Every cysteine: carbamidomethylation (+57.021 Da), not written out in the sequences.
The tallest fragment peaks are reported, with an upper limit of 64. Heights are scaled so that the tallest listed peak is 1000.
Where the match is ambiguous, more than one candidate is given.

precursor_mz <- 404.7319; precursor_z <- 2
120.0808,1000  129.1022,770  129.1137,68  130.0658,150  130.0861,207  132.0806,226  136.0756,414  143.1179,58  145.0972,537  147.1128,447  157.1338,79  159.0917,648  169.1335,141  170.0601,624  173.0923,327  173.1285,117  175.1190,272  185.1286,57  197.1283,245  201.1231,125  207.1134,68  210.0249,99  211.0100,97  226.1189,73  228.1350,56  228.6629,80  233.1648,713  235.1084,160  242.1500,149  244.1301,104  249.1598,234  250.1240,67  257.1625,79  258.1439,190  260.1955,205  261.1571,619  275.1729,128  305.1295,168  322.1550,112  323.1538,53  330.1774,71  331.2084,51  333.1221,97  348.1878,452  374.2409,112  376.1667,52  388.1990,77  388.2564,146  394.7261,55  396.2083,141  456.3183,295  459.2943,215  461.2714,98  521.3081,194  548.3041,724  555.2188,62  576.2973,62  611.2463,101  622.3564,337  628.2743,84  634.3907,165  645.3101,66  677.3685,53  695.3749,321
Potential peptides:
* LFSISNK - 0.95
Error: +0.2 ppm
Intensity explained: 41%
Backbone bonds with an ion: 6 of 6
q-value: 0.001
From protein: Vitellogenin domain-containing protein (pum2, A0A8C4GTF6)
Neutral mass: 807.449 Da
Peak labels:
m/z 120.08: immonium F
m/z 129.10: y1-H2O
m/z 130.09: y1-NH3
m/z 147.11: y1
m/z 233.16: a2
m/z 244.13: y2-NH3
m/z 261.16: b2
m/z 330.18: b3-H2O
m/z 348.19: b3
m/z 396.21: precursor-NH3++
m/z 461.27: b4
m/z 548.30: b5
m/z 645.31: b6-NH3
m/z 695.37: y6

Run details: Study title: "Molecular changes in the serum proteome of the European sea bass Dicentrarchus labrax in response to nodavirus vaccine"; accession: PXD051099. Source organism: Dicentrarchus labrax. Enzyme used for proteolysis: trypsin. Spectra were acquired on Orbitrap Exploris 480.